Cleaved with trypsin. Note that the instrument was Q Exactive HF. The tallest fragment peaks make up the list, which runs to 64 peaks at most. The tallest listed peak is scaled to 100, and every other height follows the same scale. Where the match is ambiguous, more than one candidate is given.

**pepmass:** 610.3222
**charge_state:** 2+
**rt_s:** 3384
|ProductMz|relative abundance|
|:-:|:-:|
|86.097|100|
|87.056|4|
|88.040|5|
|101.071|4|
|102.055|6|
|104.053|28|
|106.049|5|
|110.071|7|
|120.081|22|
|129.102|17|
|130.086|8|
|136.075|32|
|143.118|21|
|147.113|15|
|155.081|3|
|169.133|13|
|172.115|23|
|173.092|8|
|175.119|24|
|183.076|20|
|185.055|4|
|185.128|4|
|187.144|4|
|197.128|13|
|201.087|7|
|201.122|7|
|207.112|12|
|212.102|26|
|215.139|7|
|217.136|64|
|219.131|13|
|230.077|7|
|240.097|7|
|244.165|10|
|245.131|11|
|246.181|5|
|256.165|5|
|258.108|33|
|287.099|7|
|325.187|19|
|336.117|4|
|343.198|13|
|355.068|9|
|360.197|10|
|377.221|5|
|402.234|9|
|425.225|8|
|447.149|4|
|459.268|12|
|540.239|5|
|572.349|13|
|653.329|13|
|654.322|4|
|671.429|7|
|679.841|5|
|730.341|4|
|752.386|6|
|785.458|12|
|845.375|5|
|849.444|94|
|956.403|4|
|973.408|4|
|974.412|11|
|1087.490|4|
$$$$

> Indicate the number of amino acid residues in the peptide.
Residues: 11.

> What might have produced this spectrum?
1. EAGIPVISYDR [firm]

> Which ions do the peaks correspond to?
86.10 is immonium L/I | 849.44 is y7 | 258.11 is b3 | 136.08 is immonium Y | 175.12 is y1 | 183.08 is b2-H2O | 169.13 is PV-CO internal | 197.13 is PV internal | 653.33 is y5 | 425.23 is y7^2+ | 173.09 is a2 | 201.12 is IS internal | 240.10 is b3-H2O | 201.09 is b2 | 102.06 is a1 | 752.39 is y6 | 540.24 is y4 | 88.04 is immonium D

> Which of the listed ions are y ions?
y1, y4, y5, y6 and y7.

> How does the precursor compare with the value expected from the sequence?
The calculated m/z comes out at 610.3195, for an error of +4.4 ppm.

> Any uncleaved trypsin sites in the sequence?
There are none.

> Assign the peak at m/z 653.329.
The peak at m/z 653.329 belongs to y5, i.e. the last 5 residues (ISYDR), charge 1+.